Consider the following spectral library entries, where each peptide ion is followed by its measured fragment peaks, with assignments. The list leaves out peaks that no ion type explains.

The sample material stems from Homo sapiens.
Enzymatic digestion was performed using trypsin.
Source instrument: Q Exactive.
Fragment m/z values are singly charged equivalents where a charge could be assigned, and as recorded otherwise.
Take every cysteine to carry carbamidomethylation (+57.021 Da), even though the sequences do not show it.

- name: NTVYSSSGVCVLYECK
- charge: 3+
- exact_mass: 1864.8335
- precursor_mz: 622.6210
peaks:
m=129.102;h=33 y1-H2O+
m=130.086;h=7 y1-NH3+
m=133.043;h=78 immonium C(cam)
m=136.076;h=100 immonium Y
m=147.113;h=27 y1+
m=188.103;h=7 a2+
m=198.087;h=28 b2-H2O+
m=216.098;h=35 b2+
m=297.155;h=15 b3-H2O+
m=307.143;h=74 y2+
m=315.166;h=16 b3+
m=418.176;h=29 y3-H2O+
m=436.187;h=21 y3+
m=599.250;h=49 y4+
m=712.332;h=64 y5+
m=811.402;h=26 y6+
m=971.433;h=36 y7+
Est. probability: 99%

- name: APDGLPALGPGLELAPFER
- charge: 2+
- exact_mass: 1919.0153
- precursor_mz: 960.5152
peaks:
m=141.102;h=4 a2+
m=169.097;h=7 b2+
m=175.118;h=3 y1+
m=213.087;h=5 internal-PD
m=270.110;h=6 internal-PDG
m=341.146;h=15 b4+
m=426.233;h=43 a5+
m=454.228;h=18 b5+
m=548.282;h=8 y4+
m=619.320;h=6 y5+
m=622.318;h=4 b7+
m=733.905;h=17 y14++
m=1128.602;h=25 y10+
m=1185.625;h=47 y11+
m=1369.757;h=5 y13+
m=1466.797;h=100 y14+
Est. probability: 99%

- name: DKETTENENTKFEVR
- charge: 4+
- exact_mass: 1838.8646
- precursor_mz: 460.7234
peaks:
m=175.119;h=40 y1+
m=226.119;h=12 b2-H2O+
m=274.187;h=44 y2+
m=403.228;h=47 y3+
m=456.206;h=12 b4-H2O+
m=511.770;h=11 y8++
m=550.295;h=100 y4+
m=557.258;h=9 b5-H2O+
m=678.393;h=22 y5+
m=779.440;h=14 y6+
Est. probability: 98%

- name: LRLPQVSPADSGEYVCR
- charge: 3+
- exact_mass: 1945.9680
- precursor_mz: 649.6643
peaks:
m=136.076;h=24 immonium Y
m=141.102;h=20 internal-PA-CO
m=157.097;h=5 internal-SP-CO
m=169.096;h=18 internal-PA
m=175.119;h=22 y1+
m=185.091;h=6 internal-SP
m=187.071;h=3 internal-AD
m=226.117;h=10 internal-PQ
m=253.164;h=3 b2-NH3+
m=256.128;h=5 internal-SPA
m=270.191;h=9 b2+
m=284.124;h=25 internal-PAD
m=304.697;h=15 b5++
m=318.122;h=5 y2-NH3+
m=335.148;h=15 y2+
m=339.204;h=5 internal-LPQ
m=354.232;h=4 b6++
m=371.154;h=9 internal-SPAD
m=383.275;h=15 b3+
m=388.743;h=5 b7-H2O++
m=389.235;h=5 b7-NH3++
m=397.746;h=12 b7++
m=434.219;h=16 y3+
m=446.273;h=3 b8++
m=568.245;h=5 y10-H2O++
m=597.280;h=43 y4+
m=608.389;h=57 b5+
m=620.767;h=3 y11++
m=679.460;h=26 a6+
m=707.454;h=33 b6+
m=726.323;h=12 y5+
m=766.497;h=21 a7+
m=776.471;h=22 b7-H2O+
m=783.342;h=37 y6+
m=794.489;h=60 b7+
m=870.375;h=57 y7+
m=967.393;h=4 y8-H2O+
m=985.406;h=49 y8+
m=1056.440;h=36 y9+
m=1077.604;h=5 b10+
m=1135.472;h=9 y10-H2O+
m=1153.493;h=100 y10+
m=1240.524;h=9 y11+
Est. probability: 99%